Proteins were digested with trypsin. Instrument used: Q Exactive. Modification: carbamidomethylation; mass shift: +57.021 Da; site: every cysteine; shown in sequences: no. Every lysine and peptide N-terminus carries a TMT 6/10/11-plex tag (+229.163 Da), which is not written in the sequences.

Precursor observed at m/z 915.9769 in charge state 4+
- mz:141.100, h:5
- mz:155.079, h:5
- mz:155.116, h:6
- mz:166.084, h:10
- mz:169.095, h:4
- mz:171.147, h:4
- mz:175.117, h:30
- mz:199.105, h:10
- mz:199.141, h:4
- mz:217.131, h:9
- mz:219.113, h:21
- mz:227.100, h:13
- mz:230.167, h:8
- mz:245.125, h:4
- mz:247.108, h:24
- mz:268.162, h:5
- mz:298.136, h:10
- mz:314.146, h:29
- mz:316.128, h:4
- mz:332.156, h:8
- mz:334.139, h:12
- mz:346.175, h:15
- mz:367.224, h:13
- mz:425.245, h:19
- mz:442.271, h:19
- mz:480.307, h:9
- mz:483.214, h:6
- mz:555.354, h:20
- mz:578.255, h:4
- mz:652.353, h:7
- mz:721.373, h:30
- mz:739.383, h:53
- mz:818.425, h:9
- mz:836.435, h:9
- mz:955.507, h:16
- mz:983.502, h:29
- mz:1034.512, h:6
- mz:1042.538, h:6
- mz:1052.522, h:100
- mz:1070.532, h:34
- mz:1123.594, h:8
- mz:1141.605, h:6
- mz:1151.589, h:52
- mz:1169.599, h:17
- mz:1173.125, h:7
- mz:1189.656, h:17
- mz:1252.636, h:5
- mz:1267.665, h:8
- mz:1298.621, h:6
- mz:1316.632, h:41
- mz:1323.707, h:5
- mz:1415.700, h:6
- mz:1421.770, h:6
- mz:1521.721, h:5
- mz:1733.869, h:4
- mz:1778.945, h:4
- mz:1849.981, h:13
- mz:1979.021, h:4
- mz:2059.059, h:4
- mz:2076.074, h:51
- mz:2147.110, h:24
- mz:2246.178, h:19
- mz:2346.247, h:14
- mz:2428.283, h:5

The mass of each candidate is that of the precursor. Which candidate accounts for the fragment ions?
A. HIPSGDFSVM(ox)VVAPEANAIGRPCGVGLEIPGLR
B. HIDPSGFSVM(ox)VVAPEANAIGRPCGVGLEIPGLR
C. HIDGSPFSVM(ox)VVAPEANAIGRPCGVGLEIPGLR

The answer is C.

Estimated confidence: 0.99
Annotated peaks:
141.100,int. AP-CO
155.079,int. PG
169.095,int. AP
171.147,int. VV-CO
175.117,y1
199.105,int. PE-CO
199.141,int. VV
217.131,int. PF-CO
219.113,int. VM(ox)-CO
227.100,int. PE
230.167,whole tag
245.125,int. PF
247.108,int. VM(ox)
268.162,int. VAP
298.136,int. APE
314.146,int. SPF-H2O
316.128,int. SVM(ox)-H2O
332.156,int. SPF
334.139,int. SVM(ox)
346.175,int. VM(ox)V
367.224,b1
425.245,y4-NH3
442.271,y4
480.307,b2
483.214,int. PEANA
555.354,y5
578.255,int. PFSVM(ox)
652.353,b4
721.373,b5-H2O
739.383,b5
818.425,b6-H2O
836.435,b6
955.507,a7
983.502,b7
1034.512,b18 2+
1042.538,a8
1052.522,b8-H2O
1070.532,b8
1123.594,y22 2+
1141.605,a9
1151.589,b9-H2O
1169.599,b9
1173.125,y23 2+
1252.636,b10-CH4SO
1267.665,y12
1298.621,b10-H2O
1316.632,b10
1415.700,b11
1778.945,y17
1849.981,y18
1979.021,y19
2059.059,y20-NH3
2076.074,y20
2147.110,y21
2246.178,y22
2428.283,y24-CH4SO